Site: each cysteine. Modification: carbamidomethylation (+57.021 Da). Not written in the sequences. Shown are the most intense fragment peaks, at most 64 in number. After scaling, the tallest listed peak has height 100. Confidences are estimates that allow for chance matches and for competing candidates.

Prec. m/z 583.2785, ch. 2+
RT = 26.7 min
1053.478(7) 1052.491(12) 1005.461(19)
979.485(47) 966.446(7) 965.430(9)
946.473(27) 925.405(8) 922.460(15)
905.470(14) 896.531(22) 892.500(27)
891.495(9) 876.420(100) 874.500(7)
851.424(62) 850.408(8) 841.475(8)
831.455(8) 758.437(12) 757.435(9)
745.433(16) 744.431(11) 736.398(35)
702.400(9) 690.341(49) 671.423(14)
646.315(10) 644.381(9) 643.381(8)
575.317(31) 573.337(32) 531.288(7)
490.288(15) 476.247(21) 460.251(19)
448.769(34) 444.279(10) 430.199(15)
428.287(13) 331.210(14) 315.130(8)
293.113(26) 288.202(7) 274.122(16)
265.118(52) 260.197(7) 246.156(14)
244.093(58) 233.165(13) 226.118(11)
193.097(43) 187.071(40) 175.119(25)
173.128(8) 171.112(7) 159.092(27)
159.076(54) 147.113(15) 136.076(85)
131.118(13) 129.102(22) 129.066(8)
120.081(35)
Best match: DAGADYLEGVR 99%
PTMs: none | Elemental formula: C49H76N14O19 | Calculated mass: 1164.5411 Da | Share of listed intensity explained: 35% | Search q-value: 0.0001 | Stretches of unproven order: D1-A2, G9-V10
Interpreted peaks: 136.076 is immonium Y | 851.424 is y7 | 244.093 is b3 | 159.076 is a2 | 979.485 is y9 | 187.071 is b2 | 736.398 is y6 | 573.337 is y5 | 175.119 is y1 | 460.251 is y4 | 922.460 is y8 | 331.210 is y3 | 315.130 is b4

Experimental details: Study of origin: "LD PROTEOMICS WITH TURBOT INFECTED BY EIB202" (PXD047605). The biological source of the sample is Scophthalmus maximus. Sample conditions: material: liver lipid droplets; time: 48 hours post-injection; treatment: PBS injection (control). Protein cleavage by trypsin. Spectra from Q Exactive HF, fragmentation method HCD.